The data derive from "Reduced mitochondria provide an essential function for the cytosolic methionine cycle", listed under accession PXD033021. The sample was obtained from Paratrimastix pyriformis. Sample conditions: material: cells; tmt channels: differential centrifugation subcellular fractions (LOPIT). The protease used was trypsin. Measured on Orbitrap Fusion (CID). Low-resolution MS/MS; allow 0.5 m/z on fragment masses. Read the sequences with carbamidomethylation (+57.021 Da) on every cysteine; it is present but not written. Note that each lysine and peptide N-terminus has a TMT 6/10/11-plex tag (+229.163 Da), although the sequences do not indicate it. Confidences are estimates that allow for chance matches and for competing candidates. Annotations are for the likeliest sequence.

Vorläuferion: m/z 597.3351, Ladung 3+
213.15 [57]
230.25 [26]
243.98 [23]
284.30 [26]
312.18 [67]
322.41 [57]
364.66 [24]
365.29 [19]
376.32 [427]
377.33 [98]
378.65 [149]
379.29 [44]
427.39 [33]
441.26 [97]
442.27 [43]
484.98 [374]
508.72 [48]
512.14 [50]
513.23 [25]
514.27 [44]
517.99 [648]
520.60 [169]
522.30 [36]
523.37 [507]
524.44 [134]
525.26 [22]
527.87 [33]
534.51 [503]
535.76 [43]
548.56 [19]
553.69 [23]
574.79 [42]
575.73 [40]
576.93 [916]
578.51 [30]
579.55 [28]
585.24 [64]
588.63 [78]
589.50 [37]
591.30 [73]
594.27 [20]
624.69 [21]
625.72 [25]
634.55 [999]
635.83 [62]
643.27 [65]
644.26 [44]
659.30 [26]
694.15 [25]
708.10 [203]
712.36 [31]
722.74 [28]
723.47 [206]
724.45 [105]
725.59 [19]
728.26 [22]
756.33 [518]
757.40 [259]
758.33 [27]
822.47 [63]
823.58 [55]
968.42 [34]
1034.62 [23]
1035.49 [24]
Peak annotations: y1 376.32 | y2 523.37 | y4 723.47 | y5 822.47 | y7 1034.62 | y7^2+ 517.99 | b2 514.27 | b3 643.27 | b4 756.33 | b4^2+ 378.65 | b5^2+ 427.39 | b6^2+ 484.98 | b7^2+ 534.51 | b9^2+ 634.55 | b10^2+ 708.10 | y2 M+1 524.44 | y4 M+1 724.45 | b4 M+1 757.40
First choice: FHELPDVEAFK
Conf.: 99%
Elemental formula: C79[13C]8H130N16[15N]2O22
Explained intensity: 65%
Cleavages seen: 8 of 10
From protein: Divalent Anion:Na+ Symporter (PAPYR_10661, A0ABQ8UB76)
Protein's organism: Paratrimastix pyriformis
Precursor neutral mass: 1788.983 Da
Stretches of unproven order: F1-H2, E8-A9